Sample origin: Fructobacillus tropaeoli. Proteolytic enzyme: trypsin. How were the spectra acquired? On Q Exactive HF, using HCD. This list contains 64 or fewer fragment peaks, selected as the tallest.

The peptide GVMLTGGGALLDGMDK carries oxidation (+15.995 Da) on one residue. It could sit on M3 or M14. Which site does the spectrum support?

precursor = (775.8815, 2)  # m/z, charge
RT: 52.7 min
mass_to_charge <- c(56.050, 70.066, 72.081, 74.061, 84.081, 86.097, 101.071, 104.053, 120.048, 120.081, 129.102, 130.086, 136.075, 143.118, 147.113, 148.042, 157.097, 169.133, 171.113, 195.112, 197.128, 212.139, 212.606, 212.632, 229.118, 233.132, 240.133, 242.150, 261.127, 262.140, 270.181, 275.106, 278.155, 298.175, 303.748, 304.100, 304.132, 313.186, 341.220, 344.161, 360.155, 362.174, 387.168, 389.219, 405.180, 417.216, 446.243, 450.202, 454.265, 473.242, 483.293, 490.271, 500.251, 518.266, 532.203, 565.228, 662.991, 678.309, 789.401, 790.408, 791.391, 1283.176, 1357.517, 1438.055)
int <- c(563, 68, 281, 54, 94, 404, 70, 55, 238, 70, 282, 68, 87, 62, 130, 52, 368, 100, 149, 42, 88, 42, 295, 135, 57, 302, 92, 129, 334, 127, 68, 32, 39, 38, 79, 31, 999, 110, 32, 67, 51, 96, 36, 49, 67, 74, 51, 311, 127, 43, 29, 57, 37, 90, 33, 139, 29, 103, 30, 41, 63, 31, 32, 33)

What is seen for b3 at 304.132, y4 at 450.202 and y5 at 565.228 fits M3 and does not fit M14. M3 carries the modification: GVM(ox)LTGGGALLDGMDK.

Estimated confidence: almost certain
Annotated peaks:
147.11 y1
262.14 y2
450.20 y4
565.23 y5
678.31 y6
791.39 y7
157.10 b2
304.13 b3
417.22 b4
518.27 b5
130.09 y1-NH3
240.13 b3-CH4SO
454.27 b5-CH4SO
500.25 b5-H2O
129.10 a2
389.22 a4
490.27 a5
229.12 internal LD
233.13 internal M(ox)L-CO
242.15 internal GAL
261.13 internal M(ox)L
344.16 internal M(ox)LT-H2O
362.17 internal M(ox)LT
72.08 Imm-V
74.06 Imm-T
84.08 Imm-K-NH3
86.10 Imm-L/I
104.05 Imm-M